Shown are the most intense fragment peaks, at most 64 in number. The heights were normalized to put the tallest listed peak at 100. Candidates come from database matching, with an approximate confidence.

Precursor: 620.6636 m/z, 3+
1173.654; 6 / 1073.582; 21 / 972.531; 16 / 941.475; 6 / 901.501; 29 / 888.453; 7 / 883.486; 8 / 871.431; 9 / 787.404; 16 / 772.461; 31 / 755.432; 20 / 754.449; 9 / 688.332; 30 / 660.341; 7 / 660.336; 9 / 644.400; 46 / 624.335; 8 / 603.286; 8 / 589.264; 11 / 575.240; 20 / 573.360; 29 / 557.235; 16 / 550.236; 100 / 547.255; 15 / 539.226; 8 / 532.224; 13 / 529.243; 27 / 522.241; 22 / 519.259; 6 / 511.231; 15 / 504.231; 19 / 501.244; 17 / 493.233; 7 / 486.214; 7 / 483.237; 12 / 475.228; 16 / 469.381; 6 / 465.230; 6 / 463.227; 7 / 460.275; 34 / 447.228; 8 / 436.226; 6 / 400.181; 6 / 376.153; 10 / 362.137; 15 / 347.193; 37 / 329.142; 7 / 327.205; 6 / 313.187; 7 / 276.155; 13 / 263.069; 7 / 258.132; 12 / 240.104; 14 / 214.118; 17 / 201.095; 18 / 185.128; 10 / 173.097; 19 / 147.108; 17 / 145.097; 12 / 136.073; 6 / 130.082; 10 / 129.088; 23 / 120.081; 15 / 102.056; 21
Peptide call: GGVIM[Oxidation]DVVTAEQAIIAEK - confident
Mods: oxidation on M5
Matched intensity: 45%
Cleavages seen: 13 of 17
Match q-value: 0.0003
Precursor neutral mass: 1858.969 Da
Ions assigned:
m/z 102.056: immonium E
m/z 214.118: b3
m/z 276.155: y2
m/z 313.187: internal QAI
m/z 327.205: b4
m/z 347.193: y3
m/z 362.137: internal M[Oxidation]DV
m/z 376.153: internal IM[Oxidation]D
m/z 400.181: internal AEQA
m/z 460.275: y4
m/z 573.360: y5
m/z 589.264: b6
m/z 624.335: b7-CH4SO
m/z 644.400: y6
m/z 660.336: a7
m/z 688.332: b7
m/z 754.449: y7-H2O
m/z 755.432: y7-NH3
m/z 772.461: y7
m/z 787.404: b8
m/z 883.486: y8-H2O
m/z 888.453: b9
m/z 901.501: y8
m/z 941.475: b10-H2O
m/z 972.531: y9
m/z 1073.582: y10

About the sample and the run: The digestion used trypsin.